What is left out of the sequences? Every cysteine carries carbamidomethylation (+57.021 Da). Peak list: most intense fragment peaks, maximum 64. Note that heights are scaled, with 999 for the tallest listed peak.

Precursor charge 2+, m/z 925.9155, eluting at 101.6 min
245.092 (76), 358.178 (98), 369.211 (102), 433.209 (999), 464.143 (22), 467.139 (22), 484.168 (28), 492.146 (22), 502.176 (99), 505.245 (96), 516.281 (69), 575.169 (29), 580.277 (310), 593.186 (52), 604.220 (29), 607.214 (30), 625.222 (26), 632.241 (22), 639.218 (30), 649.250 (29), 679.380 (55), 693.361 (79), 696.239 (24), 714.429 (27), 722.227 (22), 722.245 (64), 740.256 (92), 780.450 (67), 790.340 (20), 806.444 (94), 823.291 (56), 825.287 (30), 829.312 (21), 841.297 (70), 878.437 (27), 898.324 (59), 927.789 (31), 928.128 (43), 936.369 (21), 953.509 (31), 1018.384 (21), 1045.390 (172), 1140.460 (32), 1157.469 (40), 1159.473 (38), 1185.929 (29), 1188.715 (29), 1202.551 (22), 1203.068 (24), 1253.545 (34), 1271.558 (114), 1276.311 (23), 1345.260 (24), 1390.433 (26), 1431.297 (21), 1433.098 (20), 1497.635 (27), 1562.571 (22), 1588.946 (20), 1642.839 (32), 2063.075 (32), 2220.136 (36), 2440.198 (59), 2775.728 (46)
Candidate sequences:
  DTDCTFTGFLLFPM[Oxidation]IG	very high
Modified residues: oxidation on M14
Error: -5.5 ppm
Intensity explained: 67%
Cleavages seen: 8 of 15
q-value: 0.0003
From protein: Complement C1q subcomponent subunit B (c1qb, A0A6P6M3M9)
Protein positions: 281-296
Stretches of unproven order: D1-T5, P13-G16
Ions assigned: 433.209: y(4); 580.277: y(5); 693.361: y(6); 806.444: y(7); 953.509: y(8); 593.186: b(5); 740.256: b(6); 841.297: b(7); 898.324: b(8); 1045.390: b(9); 1271.558: b(11); 369.211: y(4)-CH4SO; 516.281: y(5)-CH4SO; 575.169: b(5)-H2O; 722.245: b(6)-H2O; 823.291: b(7)-H2O; 1140.460: b(10)-H2O; 1253.545: b(11)-H2O; 245.092: int. PM[Oxidation]; 358.178: int. PM[Oxidation]I; 505.245: int. LFPM[Oxidation]

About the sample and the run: Protein cleavage by trypsin. The instrument in this experiment was timsTOF Pro.